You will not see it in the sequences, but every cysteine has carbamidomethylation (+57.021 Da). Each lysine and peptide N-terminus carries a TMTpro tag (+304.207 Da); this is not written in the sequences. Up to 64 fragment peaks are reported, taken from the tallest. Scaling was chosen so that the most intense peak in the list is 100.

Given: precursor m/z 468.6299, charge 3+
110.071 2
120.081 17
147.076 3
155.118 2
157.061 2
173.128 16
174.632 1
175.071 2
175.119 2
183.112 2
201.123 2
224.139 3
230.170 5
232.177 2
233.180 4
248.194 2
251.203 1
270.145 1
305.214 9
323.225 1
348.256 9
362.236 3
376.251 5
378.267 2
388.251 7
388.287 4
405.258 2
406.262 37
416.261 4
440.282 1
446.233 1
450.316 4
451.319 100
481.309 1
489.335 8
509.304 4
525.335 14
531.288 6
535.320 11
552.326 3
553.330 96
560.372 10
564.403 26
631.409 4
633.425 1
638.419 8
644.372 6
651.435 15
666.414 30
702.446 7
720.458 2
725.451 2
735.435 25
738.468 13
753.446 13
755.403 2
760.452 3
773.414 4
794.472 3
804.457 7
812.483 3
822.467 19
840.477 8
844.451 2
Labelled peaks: imm F (120.081); SS-CO internal (147.076); SS-H2O internal (157.061); LS-CO internal (173.128); SS internal (175.071); LS-H2O internal (183.112); LS internal (201.123); cleaved tag (305.214); a1 (378.267); b1 (406.262); y1 (451.319); a2 (525.335); b2-H2O (535.320); b2 (553.330); y2 (564.403); y3-H2O (633.425); a3 (638.419); y3 (651.435); b3 (666.414); y4-H2O (720.458); a4 (725.451); b4-H2O (735.435); y4 (738.468); b4 (753.446); a5 (812.483); b5-H2O (822.467); b5 (840.477)
Assignment: TFLSSLK
Conf.: 99%
Modified residues: only the fixed ones
Elemental formula: C53[13C]14H112N10[15N]4O17
Matched intensity: 78%
Protein match: CKLF-like MARVEL transmembrane domain containing 5 (Cmtm5, D3ZQ46)
Protein's organism: Rattus norvegicus
Neutral mass: 1402.868 Da
Order taken from the database: none

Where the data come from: The sample was sourced from Rattus norvegicus. The sample: material: hippocampus; time: aged (70 weeks old at start); tmt mix: ethanol gavage and water gavage rats; fraction: 23. The proteins had been digested by trypsin. MS/MS acquired on Q Exactive HF.